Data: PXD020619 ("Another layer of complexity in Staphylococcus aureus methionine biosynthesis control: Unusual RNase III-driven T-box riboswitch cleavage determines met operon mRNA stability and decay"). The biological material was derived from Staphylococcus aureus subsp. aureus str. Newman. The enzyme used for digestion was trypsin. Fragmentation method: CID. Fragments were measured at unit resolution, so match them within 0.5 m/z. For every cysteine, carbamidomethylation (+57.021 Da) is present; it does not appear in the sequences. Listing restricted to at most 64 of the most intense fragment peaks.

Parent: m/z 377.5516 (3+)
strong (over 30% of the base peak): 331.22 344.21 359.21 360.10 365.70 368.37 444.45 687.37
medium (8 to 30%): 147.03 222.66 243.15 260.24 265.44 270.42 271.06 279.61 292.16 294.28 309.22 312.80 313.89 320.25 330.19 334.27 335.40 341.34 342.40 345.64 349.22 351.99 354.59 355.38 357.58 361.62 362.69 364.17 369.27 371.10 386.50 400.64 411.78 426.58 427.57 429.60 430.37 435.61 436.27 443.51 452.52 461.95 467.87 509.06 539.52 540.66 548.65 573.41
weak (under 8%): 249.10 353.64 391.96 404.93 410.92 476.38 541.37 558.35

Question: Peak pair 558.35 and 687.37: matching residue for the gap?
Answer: With a residue mass of 129.04, glutamate (E) matches the gap of 129.02.

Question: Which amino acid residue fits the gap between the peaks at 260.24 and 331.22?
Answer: The gap amounts to 70.98; the matching residue is alanine (A) at residue mass 71.04.

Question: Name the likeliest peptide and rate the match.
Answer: NKVSEEIALK
Probability correct: 0.99
Next best: none

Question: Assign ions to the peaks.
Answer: 147.03 is y1 | 260.24 is y2 | 331.22 is y3 | 444.45 is y4 | 573.41 is y5 | 351.99 is y6^2+ | 509.06 is y9^2+ | 243.15 is b2 | 558.35 is b5 | 279.61 is b5^2+ | 687.37 is b6 | 344.21 is b6^2+ | 541.37 is b5-NH3 | 391.96 is b7-H2O^2+

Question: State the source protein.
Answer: Serine--tRNA ligase (serS, A6QD48), residues 53 to 62.

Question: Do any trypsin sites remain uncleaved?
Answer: The enzyme failed to cut after K2, giving a count of 1.

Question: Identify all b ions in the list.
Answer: b2, b5 and b6.

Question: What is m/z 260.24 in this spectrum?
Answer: It is y2 at m/z 260.24: the last 2 residues (LK), charge 1+.